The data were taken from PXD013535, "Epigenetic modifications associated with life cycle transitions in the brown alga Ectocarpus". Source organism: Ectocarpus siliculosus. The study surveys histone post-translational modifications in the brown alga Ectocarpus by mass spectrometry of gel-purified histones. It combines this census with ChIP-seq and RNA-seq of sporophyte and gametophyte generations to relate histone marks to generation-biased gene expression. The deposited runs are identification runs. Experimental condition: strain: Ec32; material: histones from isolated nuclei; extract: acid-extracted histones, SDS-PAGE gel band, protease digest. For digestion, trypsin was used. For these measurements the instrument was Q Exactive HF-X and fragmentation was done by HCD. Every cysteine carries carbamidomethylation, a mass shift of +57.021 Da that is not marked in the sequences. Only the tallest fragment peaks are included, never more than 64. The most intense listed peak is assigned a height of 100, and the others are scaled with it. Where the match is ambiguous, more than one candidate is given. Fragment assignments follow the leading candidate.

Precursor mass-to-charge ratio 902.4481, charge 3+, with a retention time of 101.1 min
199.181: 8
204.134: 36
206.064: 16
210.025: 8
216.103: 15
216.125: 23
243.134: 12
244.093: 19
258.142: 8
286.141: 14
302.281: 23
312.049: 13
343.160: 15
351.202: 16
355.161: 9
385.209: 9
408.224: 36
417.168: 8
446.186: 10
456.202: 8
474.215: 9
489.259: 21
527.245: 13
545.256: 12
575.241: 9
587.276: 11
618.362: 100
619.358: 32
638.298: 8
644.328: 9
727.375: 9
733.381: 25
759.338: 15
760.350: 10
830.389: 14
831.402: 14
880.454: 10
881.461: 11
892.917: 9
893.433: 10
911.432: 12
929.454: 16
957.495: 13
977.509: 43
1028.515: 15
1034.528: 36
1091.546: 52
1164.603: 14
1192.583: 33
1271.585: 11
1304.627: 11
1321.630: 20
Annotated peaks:
y2 +GK	204.134
y3 +F	351.202
y4 +G	408.224
y6 +PL	618.362
y7 +D	733.381
y8 +F	880.454
y9 +P	977.509
y9(2+)	489.259
y10 +G	1034.528
y11 +G	1091.546
y12 +T	1192.583
y13 +E	1321.630
b3 +AVS	258.142
b5 +TN[Deamidated]	474.215
b6 +A	545.256
b7 +V	644.328
b8 +D	759.338
b10 +GL	929.454
b11 +V	1028.515
y13-NH3	1304.627
y17-H2O(2+)	830.389
b5-H2O	456.202
b6-H2O	527.245
b10-H2O	911.432
int IE	243.134
int GAD	244.093
int N[Deamidated]AV	286.141
int AVDG	343.160
int VDGL	385.209
y8+i	881.461
Best hit: AVSTN[Deamidated]AVDGLVGADIETGGPFDPLGFGK
Probability: 98%
Calculated mass: 2704.3232 Da
Taxon: Ectocarpus siliculosus
Residues the ladder does not order: A1-S3, T4-N5, G9-L10, G12-I15, P23-L24, G27-K28